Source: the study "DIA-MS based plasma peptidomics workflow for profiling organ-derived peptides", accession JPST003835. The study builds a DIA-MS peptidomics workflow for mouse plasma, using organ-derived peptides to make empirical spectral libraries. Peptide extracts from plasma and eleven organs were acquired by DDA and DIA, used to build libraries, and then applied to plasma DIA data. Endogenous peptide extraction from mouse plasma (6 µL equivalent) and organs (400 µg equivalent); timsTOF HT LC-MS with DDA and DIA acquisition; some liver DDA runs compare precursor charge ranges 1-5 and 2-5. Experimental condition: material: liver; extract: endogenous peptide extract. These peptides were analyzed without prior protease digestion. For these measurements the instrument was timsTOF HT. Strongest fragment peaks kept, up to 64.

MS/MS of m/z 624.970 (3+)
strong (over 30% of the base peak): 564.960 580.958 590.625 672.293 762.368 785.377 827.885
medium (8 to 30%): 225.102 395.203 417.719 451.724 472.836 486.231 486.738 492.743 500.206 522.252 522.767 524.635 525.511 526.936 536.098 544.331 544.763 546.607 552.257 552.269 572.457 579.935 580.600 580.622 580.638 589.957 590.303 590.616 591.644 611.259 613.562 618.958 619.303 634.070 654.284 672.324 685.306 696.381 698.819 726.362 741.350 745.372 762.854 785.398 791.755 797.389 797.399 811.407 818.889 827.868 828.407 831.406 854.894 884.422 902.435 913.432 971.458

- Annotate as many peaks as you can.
  y7 at 831.406, y8 +A at 902.435, y8²⁺ at 451.724, y9²⁺ +W at 544.763, b4 at 500.206, b6 +AT at 672.293, b7 +L at 785.377, b8 +W at 971.458, b8²⁺ at 486.231, b13²⁺ at 762.368, b14²⁺ +M at 827.885, b15²⁺ +L at 884.422, y6-H2O at 726.362, b6-H2O at 654.284, precursor-H2O³⁺ at 618.958, int(HEK) at 395.203

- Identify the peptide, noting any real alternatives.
  [Acetyl]-ADRDATLWASHEKMLS (99%)

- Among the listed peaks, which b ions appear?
  b4, b6, b7, b8, b13, b14 and b15.

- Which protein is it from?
  Serine hydroxymethyltransferase, cytosolic (Shmt1, P50431), residues 2 to 17.

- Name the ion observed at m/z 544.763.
  The signal at m/z 544.763 corresponds to y9²⁺, namely the last 9 residues (WASHEKMLS), charge 2+.

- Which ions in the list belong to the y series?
  y7, y8 and y9.